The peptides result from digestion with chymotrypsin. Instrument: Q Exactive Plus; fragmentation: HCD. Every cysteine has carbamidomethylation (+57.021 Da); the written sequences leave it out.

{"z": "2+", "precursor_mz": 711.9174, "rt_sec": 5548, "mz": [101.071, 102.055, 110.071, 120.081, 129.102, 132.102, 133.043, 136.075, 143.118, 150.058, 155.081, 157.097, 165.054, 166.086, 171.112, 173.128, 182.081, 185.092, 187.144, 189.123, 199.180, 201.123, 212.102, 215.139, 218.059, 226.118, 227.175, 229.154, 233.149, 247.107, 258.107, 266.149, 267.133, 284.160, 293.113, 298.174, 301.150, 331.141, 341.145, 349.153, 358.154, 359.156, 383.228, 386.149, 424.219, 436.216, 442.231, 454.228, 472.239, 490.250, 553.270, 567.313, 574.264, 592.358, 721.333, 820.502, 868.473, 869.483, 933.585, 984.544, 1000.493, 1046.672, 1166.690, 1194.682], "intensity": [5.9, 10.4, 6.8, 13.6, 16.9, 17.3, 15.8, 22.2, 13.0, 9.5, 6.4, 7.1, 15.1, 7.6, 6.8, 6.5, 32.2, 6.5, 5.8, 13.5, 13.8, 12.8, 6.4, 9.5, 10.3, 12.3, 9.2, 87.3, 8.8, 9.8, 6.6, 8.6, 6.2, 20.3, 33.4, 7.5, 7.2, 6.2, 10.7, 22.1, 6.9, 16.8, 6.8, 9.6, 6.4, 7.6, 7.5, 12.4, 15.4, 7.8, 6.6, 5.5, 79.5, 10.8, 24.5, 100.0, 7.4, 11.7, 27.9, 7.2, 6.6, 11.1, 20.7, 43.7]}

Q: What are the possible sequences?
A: SSTTLLPRQPLPL (confidence 99%)

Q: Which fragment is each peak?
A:
132.10 → y1
229.15 → y2
820.50 → y7
933.59 → y8
1046.67 → y9
490.25 → b5
984.54 → b9
1194.68 → b11
258.11 → b3-H2O
359.16 → b4-H2O
472.24 → b5-H2O
1166.69 → a11
592.36 → int. PRQPL
101.07 → Imm-Q